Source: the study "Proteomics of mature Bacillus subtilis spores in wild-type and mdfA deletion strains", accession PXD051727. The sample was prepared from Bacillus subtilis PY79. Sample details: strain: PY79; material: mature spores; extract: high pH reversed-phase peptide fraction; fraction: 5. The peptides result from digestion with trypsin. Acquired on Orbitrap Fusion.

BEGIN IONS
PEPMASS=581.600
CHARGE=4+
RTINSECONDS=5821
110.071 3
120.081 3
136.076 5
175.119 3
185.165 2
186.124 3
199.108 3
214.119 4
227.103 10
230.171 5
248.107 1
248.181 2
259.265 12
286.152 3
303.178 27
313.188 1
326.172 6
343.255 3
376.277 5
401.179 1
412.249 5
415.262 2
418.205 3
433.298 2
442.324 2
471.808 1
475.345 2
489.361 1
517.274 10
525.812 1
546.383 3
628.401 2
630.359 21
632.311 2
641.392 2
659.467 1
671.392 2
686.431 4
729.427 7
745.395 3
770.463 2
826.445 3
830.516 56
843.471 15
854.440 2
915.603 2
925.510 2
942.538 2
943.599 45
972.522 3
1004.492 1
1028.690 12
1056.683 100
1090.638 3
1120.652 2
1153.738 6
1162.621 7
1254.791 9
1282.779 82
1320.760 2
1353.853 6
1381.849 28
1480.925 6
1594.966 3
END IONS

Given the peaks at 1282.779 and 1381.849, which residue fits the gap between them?
The residue mass of valine (V) is 99.068, which matches the gap of 99.070.

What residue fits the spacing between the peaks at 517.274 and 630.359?
Between the peaks lies a gap of 113.085, matching leucine or isoleucine (L/I), for which the residue mass is 113.084.

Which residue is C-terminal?
The residue is arginine (R).

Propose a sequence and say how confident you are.
* (+229.16)-K(+229.16)AGDIIPEVVNVLVDQR	high

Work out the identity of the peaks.
ion	m/z
y1	175.119
internal-VN-CO	186.124
internal-PE-CO	199.108
internal-VN	214.119
internal-PE	227.103
tag ion	230.171
y2-NH3	286.152
y2	303.178
internal-VVN	313.188
internal-PEV	326.172
y3-NH3	401.179
y3	418.205
y4	517.274
y5	630.359
y6	729.427
y7-NH3	826.445
b4	830.516
y7	843.471
a5	915.603
y8-NH3	925.510
y8	942.538
b5	943.599
a6	1028.690
b6	1056.683
b7	1153.738
a8	1254.791
b8	1282.779
a9	1353.853
b9	1381.849
b10	1480.925
b11	1594.966

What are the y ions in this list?
y1, y2, y3, y4, y5, y6, y7 and y8.

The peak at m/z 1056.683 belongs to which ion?
It is b6 at m/z 1056.683: the first 6 residues (KAGDII), charge 1+.

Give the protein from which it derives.
DNA ligase (ligA, O31498), residues 375 to 391.